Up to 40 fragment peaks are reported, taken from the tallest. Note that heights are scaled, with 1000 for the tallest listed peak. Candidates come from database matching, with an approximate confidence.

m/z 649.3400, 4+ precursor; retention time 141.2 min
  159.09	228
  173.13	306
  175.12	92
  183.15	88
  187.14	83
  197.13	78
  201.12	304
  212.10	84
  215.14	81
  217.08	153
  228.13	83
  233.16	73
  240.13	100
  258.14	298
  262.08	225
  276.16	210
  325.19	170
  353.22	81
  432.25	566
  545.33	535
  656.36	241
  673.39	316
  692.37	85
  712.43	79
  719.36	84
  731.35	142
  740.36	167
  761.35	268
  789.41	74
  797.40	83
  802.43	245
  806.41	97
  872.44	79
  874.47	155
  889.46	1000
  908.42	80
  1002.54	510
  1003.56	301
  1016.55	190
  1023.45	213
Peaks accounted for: 889.46 y8 | 432.25 y4 | 545.33 y5 | 1002.54 y9 | 673.39 y6 | 173.13 int IS-CO | 201.12 int IS | 258.14 y2-H2O | 761.35 b6 | 802.43 y7 | 656.36 y6-NH3 | 262.08 b2 | 1023.45 b8 | 276.16 y2 | 740.36 b12 2+ | 217.08 int SE | 731.35 b12-H2O 2+ | 187.14 int TI-CO | 228.13 int VQ | 215.14 int TI | 908.42 b7 | 872.44 y8-NH3 | 197.13 int TI-H2O
Peptide: M(+15.99)NEKEIFDKVQTIISEQLGVEK
Certainty: 0.99
Lower-ranked matches: none close
PTMs: oxidation on M1
Mass error: -0.0 ppm
Neutral mass: 2593.331 Da

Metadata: Digestion of the proteins employed trypsin. Instrument for these spectra: Q Exactive.